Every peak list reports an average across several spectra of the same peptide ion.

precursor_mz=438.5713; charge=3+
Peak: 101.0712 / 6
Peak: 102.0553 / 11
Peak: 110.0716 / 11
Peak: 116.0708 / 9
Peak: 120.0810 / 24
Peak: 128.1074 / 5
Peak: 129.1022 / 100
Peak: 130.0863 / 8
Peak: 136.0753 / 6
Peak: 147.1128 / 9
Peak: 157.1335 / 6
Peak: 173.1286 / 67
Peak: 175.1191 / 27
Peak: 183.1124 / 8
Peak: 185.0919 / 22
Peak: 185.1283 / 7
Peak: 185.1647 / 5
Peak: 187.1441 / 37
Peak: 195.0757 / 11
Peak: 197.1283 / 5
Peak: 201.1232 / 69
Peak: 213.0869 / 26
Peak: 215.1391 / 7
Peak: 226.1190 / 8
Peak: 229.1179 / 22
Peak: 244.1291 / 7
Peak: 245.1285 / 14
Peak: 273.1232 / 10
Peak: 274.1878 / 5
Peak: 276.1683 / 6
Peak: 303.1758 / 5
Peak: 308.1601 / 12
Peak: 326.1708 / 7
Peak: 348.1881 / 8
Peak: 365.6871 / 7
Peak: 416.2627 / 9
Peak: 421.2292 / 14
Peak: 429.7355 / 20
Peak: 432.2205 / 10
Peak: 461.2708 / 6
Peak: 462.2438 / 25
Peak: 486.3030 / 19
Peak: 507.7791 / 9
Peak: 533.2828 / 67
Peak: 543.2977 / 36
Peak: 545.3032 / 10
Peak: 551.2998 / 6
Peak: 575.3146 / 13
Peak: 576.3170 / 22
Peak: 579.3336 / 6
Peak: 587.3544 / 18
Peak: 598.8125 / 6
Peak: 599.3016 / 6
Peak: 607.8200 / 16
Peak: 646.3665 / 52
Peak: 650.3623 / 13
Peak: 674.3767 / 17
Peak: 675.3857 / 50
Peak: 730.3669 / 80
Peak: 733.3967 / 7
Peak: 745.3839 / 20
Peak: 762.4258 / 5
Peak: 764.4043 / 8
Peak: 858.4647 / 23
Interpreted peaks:
175.1191 y(1)
303.1758 y(3)
416.2627 y(4)
730.3669 y(7)
365.6871 y(7)++
858.4647 y(8)
429.7355 y(8)++
507.7791 y(10)++
543.2977 y(11)++
607.8200 y(12)++
229.1179 b(2)
598.8125 y(12)-H2O++
599.3016 y(12)-NH3++
201.1232 a(2)
102.0553 Imm-E
Peptide candidates:
- VEAGVKPC[Carbamidomethyl]GLGAR	99%
Mods: carbamidomethylation on C8
Calculated mass: 1312.6922 Da
Bonds covered: 8 of 12
Source protein: Aminomethyltransferase (gcvT, P27248)
Position in protein: 212-224
Organism: Escherichia coli

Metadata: Species: Escherichia coli. Fragmentation method: HCD.